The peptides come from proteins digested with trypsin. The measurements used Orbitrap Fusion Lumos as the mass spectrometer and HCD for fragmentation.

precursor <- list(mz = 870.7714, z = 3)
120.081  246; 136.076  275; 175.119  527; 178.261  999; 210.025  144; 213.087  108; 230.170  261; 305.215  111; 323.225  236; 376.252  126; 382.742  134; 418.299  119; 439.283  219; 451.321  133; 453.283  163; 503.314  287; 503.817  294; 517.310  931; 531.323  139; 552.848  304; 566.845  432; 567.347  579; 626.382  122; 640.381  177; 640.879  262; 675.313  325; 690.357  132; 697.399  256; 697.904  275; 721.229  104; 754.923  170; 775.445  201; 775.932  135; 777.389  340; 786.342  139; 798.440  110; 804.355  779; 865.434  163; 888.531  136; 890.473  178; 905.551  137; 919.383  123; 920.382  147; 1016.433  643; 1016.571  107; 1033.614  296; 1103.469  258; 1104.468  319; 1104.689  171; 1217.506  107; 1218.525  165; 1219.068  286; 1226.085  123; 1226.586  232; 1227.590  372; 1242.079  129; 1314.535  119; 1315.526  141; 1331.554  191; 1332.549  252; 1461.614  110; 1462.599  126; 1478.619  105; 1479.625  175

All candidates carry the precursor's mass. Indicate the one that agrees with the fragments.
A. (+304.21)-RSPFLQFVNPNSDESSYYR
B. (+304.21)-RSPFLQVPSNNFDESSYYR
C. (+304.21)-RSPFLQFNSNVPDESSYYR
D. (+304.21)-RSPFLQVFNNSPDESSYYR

D
Tally of matched b and y ions: 12 for A, 10 for B, 9 for C and 16 for D.

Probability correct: 99%
Annotated peaks:
ion	m/z
b6^2	517.310
y6	804.355
y8	1016.433
b7^2+i	567.347
y1	175.119
b7^2	566.845
y5	675.313
y9+i	1104.468
b6	1033.614
b9^2+i	697.904
Y immonium	136.076
b8^2+i	640.879
y9	1103.469
b9^2	697.399
y11+i	1332.549
F immonium	120.081
b4-17	775.445
y11	1331.554
b8^2	640.381
y12+i	1479.625
b5^2	453.283
y6-18	786.342
b2-17	531.323
b5	905.551
b5-17	888.531
y7	919.383
y11-17	1314.535
whole tag	305.215
int(PD)	213.087
y10	1217.506
y12	1478.619